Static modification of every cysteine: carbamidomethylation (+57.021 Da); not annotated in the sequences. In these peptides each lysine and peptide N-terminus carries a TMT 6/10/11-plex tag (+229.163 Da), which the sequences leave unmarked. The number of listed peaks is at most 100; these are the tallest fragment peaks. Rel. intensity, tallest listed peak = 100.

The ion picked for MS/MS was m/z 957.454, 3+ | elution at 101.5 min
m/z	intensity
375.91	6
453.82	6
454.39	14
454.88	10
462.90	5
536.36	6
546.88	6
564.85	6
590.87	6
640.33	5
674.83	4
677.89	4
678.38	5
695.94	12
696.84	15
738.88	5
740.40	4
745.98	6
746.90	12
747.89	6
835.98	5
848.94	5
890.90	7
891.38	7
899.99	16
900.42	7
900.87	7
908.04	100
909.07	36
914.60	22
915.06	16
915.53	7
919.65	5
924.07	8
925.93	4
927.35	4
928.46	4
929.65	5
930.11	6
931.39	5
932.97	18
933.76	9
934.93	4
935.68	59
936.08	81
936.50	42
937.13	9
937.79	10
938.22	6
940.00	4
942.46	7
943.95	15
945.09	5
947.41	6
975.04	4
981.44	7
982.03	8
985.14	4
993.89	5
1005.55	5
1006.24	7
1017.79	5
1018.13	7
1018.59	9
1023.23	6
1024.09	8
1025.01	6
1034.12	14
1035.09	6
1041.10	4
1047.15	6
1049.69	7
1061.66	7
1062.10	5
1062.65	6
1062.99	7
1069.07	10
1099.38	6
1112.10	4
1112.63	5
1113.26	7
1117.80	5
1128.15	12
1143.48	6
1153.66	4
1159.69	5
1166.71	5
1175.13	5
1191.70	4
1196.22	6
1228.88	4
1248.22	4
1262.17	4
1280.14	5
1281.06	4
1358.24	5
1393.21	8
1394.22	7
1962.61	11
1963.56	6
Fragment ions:
375.91,y1
454.39,y6^2+
462.90,y2
590.87,y3
695.94,y10^2+
696.84,b9^2+
738.88,y11^2+
740.40,b10^2+
746.90,b4
747.89,b4 isotope
899.99,b13^2+
908.04,y6
909.07,y6 isotope
915.06,b5-H2O
932.97,b5
982.03,b14^2+
1034.12,b6
1035.09,b6 isotope
1062.10,y16^2+
1128.15,y8
1262.17,b8-H2O
1280.14,b8
1281.06,b8 isotope
1393.21,b9
1394.22,b9 isotope
1962.61,b14
1963.56,b14 isotope
Top candidate: N[Deamidated]ECLWTDMLSN[Deamidated]FGYPGYQSK
Posterior probability: 60%
Not ruled out: NECLWTDMLSN[Deamidated]FGYPGYQSK with an M+1 precursor (confidence 10%); NECLWTDMLSN[Deamidated]FGYPGYQ[Deamidated]SK (confidence 5%); N[Deamidated]ECLWTDMLSNFGYPGYQSK with an M+1 precursor (confidence 5%); none of these (confidence 20%)
Protein: Metalloproteinase inhibitor 3 (TIMP3, P35625)

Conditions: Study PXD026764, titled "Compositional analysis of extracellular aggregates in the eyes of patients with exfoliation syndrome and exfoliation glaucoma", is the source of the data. Source organism: Homo sapiens. The sample: material: lens capsule; fraction: 29% acetonitrile elution step. The digestion used trypsin. Instrument: Orbitrap Fusion, CID. Low-resolution MS/MS; allow 0.5 m/z on fragment masses.